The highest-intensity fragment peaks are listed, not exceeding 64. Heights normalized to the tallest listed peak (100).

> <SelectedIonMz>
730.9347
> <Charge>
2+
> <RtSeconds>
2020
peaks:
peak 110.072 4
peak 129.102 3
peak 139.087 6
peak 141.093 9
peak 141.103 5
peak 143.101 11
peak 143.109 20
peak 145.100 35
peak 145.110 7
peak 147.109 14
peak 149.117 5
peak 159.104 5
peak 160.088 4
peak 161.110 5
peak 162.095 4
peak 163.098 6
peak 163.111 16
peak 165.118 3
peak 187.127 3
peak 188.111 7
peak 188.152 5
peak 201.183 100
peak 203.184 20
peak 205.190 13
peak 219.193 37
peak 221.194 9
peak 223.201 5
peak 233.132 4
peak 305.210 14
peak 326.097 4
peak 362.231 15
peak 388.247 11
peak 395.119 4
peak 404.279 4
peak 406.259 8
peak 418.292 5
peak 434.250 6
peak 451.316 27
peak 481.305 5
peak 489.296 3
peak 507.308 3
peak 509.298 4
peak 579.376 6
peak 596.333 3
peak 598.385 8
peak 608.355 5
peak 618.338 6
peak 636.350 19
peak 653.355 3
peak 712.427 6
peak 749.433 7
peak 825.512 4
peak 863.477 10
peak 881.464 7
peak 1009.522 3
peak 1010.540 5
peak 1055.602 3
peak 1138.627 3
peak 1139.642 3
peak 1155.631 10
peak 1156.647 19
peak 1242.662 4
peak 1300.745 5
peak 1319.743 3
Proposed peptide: (+304.21)-TTEINFK(+304.21) (99%)
Error: +3.6 ppm | Bonds covered: 6 of 6 | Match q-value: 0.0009 | Residues whose order the peaks leave open: none
Fragment assignments: y1 +K(+304.21) 451.316, y2 +F 598.385, y3 +N 712.427, y4 +I 825.512, y6 +TE 1055.602, b1 +(+304.21)-T 406.259, b2 +T 507.308, b3 +E 636.350, b4 +I 749.433, b5 +N 863.477, b6 +F 1010.540, b2-H2O 489.296, b3-H2O 618.338, a3 608.355, tag ion 305.210
Another precursor seems to contribute: (+304.21)-GFSGLDGAK(+304.21) (2+), giving b2 509.298, y3 579.376, b3 596.333, b4 653.355, b6 881.464, b8 1009.522

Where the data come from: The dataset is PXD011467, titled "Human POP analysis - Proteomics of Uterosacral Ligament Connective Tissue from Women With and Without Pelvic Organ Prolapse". Taxon: Homo sapiens. Sample details: material: uterosacral ligament connective tissue. The enzyme used for digestion was trypsin. The experiment used Q Exactive as its mass spectrometer.